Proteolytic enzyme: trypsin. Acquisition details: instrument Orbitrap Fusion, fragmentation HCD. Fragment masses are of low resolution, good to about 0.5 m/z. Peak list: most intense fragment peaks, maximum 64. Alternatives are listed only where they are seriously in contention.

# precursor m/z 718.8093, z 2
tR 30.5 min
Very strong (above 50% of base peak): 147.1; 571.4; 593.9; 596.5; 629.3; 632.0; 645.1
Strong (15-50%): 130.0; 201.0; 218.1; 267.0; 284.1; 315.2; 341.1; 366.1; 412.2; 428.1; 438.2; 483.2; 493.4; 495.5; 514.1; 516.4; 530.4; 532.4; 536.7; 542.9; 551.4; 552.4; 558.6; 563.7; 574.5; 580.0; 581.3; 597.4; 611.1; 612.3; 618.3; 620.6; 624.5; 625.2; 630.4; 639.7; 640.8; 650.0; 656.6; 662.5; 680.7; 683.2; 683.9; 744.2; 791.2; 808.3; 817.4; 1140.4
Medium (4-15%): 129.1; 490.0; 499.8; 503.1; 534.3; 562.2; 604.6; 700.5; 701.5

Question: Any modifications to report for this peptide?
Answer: No modification to report.

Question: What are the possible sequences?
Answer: MYAEQGQPADGAAQ
ID confidence: 99%

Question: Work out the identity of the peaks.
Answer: 629.3 y7, 147.1 y1, 218.1 y2, 201.0 y2-NH3, 366.1 b3, 808.3 b7, 267.0 a2, 532.4 y6, 630.4 y7 13C, 129.1 y1-H2O